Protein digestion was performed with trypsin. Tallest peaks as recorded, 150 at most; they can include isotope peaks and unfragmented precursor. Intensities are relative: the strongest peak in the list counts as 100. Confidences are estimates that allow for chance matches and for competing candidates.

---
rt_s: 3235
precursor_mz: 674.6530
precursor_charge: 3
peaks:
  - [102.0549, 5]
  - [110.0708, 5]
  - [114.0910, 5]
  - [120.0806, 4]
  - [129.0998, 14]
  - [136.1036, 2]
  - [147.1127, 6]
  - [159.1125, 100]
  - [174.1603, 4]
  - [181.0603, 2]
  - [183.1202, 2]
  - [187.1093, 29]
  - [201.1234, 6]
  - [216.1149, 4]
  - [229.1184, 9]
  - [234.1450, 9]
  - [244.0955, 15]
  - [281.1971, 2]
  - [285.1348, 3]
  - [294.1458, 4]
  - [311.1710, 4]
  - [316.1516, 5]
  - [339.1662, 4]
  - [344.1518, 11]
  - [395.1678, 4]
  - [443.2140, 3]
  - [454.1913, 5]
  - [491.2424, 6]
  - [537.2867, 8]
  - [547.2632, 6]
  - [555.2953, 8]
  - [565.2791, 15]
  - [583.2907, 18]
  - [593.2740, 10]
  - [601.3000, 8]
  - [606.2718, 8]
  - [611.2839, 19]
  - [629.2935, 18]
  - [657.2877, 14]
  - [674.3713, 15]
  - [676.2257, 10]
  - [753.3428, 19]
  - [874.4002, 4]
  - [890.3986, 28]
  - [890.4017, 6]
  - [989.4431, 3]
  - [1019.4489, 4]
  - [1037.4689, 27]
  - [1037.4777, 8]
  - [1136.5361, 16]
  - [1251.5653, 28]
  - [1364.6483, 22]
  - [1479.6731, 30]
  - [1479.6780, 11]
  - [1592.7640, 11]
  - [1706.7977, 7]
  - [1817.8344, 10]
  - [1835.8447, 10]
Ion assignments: y1 +K 147.1127; y2 +S 234.1450; y4 +EQ 491.2424; y5 +D 606.2718; y6 +F 753.3428; y7 +H 890.4017; y8 +F 1037.4689; y9 +V 1136.5361; y10 +D 1251.5653; y11 +L 1364.6483; y12 +D 1479.6731; y13 +I 1592.7640; y14 +N 1706.7977; y15 +E 1835.8447; b2 +SV 187.1093; b3 +E 316.1516; y8-H2O 1019.4489; y15-H2O 1817.8344; a2 159.1125; int. VE-CO 201.1234; int. VE 229.1184; int. FH 285.1348; int. DLDV 443.2140; immonium E 102.0549; immonium H 110.0708; immonium F 120.0806
Possible sequences:
- SVENIDLDVFHFDEQSK (almost certain, 99%)
Error: -0.3 ppm | Explained intensity: 58% | Backbone bonds with an ion: 14 of 16 | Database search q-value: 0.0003 | Residues the ladder does not order: S1-V2, E14-Q15